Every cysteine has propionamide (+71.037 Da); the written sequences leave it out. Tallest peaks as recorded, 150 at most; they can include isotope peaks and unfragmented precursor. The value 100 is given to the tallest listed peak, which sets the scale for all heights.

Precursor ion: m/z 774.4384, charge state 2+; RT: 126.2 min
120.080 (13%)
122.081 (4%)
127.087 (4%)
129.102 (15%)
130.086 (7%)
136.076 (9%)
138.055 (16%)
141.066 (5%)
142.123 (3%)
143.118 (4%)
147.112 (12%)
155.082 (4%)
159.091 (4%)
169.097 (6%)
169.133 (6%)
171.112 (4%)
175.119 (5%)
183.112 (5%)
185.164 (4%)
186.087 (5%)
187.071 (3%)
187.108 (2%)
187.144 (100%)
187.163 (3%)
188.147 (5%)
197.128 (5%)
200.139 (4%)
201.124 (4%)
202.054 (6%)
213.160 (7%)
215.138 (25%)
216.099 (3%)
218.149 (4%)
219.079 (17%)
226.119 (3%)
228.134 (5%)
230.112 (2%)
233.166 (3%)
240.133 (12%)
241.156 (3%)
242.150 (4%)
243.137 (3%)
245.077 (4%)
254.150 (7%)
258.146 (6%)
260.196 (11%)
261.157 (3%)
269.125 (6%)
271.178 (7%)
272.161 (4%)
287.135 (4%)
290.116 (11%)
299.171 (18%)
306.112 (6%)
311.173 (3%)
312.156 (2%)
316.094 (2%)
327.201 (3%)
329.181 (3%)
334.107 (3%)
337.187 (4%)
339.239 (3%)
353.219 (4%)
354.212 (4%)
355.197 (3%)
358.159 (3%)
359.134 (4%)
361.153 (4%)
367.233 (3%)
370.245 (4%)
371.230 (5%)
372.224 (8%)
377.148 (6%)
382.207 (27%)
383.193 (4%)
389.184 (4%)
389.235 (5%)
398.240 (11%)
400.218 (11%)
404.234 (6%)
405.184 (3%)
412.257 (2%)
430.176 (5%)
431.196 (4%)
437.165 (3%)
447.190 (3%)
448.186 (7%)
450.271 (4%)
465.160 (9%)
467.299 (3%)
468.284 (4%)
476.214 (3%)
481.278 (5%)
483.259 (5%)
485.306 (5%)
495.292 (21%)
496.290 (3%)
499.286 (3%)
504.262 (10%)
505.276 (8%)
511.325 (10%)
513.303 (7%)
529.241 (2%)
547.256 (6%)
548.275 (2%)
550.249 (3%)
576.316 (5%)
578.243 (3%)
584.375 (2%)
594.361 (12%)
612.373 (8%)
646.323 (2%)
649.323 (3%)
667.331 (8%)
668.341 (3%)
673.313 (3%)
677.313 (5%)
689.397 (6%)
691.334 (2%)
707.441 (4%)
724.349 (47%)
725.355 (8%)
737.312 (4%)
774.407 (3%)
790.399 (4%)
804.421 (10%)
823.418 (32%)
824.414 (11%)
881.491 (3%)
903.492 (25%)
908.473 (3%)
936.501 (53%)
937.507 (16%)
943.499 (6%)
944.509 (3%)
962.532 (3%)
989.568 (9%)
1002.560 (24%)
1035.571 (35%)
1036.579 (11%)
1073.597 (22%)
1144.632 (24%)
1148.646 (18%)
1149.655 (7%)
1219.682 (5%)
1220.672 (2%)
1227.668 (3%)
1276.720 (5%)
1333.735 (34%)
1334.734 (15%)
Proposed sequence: TLGGALVLVGYDEIK
Confidence: confident, 99%
Other candidates: none found
PTMs: none; Molecular formula: C71H118N16O22; Intensity explained: 58%; From protein: ADP/ATP translocase (PANT1444_LOCUS9932, A0A7S0HHP4); Protein positions: 331-345; Measured neutral mass: 1546.862 Da; Order not shown by the fragments: T1-L2
Annotated peaks: 129.102 (y(1)-H2O); 130.086 (y(1)-NH3); 136.076 (imm(Y)); 143.118 (internal-LG-CO); 147.112 (y(1)); 171.112 (internal-LG); 185.164 (internal-LV-CO); 186.087 (internal-GGA); 187.144 (a(2)); 188.147 (a(2) 13C); 197.128 (b(2)-H2O); 213.160 (internal-LV); 215.138 (b(2)); 228.134 (internal-LGG); 242.150 (internal-GAL); 245.077 (internal-DE); 254.150 (b(3)-H2O); 260.196 (y(2)); 272.161 (b(3)); 299.171 (internal-LGGA); 311.173 (b(4)-H2O); 329.181 (b(4)); 358.159 (internal-DEI); 371.230 (y(3)-H2O); 372.224 (a(5)); 382.207 (b(5)-H2O); 389.235 (y(3)); 400.218 (b(5)); 465.160 (internal-GYDE); 485.306 (a(6)); 495.292 (b(6)-H2O); 496.290 (b(6)-H2O 13C); 504.262 (y(4)); 513.303 (b(6)); 584.375 (a(7)); 594.361 (b(7)-H2O); 612.373 (b(7)); 649.323 (y(5)-H2O); 667.331 (y(5)); 707.441 (b(8)-H2O); 724.349 (y(6)); 725.355 (y(6) 13C); 823.418 (y(7)); 824.414 (y(7) 13C); 936.501 (y(8)); 937.507 (y(8) 13C); 1035.571 (y(9)); 1036.579 (y(9) 13C); 1148.646 (y(10)); 1149.655 (y(10) 13C); 1219.682 (y(11)); 1276.720 (y(12)); 1333.735 (y(13)); 1334.734 (y(13) 13C)

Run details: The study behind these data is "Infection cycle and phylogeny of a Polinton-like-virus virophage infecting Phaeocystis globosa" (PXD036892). The study isolates and characterises a virophage (PgVV-14T) that co-infects the alga Phaeocystis globosa together with the giant virus PgV-14T. Proteomics was done on purified viral particles, a virophage-only lysate, and infected versus control cells at early, middle and late infection (4, 6 and 8 h). Experimental condition: method: Q Exactive HF. Peptides were generated by digestion with trypsin. Ions fragmented via HCD.